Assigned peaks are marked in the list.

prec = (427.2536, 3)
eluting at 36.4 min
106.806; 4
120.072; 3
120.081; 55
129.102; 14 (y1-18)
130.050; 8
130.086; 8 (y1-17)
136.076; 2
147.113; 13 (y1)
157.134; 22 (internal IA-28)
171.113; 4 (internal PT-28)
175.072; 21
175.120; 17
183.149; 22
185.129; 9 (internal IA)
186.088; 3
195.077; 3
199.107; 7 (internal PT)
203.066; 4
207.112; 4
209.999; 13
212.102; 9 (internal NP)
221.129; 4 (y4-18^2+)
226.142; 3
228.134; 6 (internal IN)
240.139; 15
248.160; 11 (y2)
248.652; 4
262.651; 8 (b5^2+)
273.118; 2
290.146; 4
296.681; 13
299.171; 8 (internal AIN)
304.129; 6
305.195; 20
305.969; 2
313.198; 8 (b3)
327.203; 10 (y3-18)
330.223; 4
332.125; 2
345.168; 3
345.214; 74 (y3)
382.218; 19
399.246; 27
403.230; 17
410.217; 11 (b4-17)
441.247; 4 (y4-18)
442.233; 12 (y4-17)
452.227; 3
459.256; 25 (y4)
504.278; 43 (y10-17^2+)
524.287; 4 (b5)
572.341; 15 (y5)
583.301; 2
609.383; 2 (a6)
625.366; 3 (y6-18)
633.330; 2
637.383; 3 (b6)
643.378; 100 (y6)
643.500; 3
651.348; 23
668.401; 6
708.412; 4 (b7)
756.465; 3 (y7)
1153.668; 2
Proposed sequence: RVGNPIAINPTK
Estimated probability: 99%
Alternative assignments: none
Modified residues: none
Molecular formula: C56H98N18O16
Monoisotopic mass: 1278.7408 Da
Share of listed intensity explained: 56%
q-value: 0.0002
Protein's organism: Clostridioides difficile

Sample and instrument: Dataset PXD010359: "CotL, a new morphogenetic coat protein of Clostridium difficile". The sample comes from Clostridioides difficile 630. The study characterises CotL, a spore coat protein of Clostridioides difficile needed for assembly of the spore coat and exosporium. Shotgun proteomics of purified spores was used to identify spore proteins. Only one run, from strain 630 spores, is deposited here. Experimental condition: strain: 630; material: spores; extract: total spore proteins, urea 8 M. The protease here was trypsin. MS/MS on Q Exactive HF, fragmentation by HCD.